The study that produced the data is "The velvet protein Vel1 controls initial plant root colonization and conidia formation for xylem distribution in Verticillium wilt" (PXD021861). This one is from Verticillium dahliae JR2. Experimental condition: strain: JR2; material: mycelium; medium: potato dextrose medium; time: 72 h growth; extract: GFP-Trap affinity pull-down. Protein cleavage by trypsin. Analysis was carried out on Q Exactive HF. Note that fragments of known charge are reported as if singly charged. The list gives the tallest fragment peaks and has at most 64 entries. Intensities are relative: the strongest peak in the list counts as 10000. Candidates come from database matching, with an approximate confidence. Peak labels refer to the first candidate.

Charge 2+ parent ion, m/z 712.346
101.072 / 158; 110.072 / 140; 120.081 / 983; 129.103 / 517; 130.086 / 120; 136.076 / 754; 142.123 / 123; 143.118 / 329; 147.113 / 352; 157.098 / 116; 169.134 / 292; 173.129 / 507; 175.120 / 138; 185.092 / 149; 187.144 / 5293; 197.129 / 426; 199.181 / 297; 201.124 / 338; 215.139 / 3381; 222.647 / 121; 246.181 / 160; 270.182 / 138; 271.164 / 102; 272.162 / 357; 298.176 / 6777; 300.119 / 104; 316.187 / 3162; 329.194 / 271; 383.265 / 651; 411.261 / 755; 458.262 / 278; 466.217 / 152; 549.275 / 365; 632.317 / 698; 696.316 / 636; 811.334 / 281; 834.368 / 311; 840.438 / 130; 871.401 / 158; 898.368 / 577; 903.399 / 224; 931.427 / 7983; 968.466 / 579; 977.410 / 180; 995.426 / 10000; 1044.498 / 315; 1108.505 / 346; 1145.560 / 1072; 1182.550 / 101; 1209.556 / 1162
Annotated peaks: y1 +R = 175.120 | y3 +GP = 329.194 | y5 +GY = 549.275 | y6 +M(+15.99) = 696.316 | y7 +D = 811.334 | y8 +S = 898.368 | y9 +P = 995.426 | y10 +I = 1108.505 | y11 +T = 1209.556 | b2 +TL = 215.139 | b3 +T = 316.187 | y6-CH4SO = 632.317 | y9-CH4SO = 931.427 | y9-H2O = 977.410 | y11-CH4SO = 1145.560 | b2-H2O = 197.129 | b3-H2O = 298.176 | b4-H2O = 411.261 | a2 = 187.144 | PS-CO internal = 157.098 | PS internal = 185.092 | PSD internal = 300.119 | Imm-Y = 136.076
Proposed peptide: TLTIPSDM(+15.99)GYGPR
Probability: 99%
Close rivals: none
Share of listed intensity explained: 85% | Bonds covered: 9 of 12 | Neutral mass: 1422.677 Da | Stretches of unproven order: T1-L2, G9-Y10, G11-P12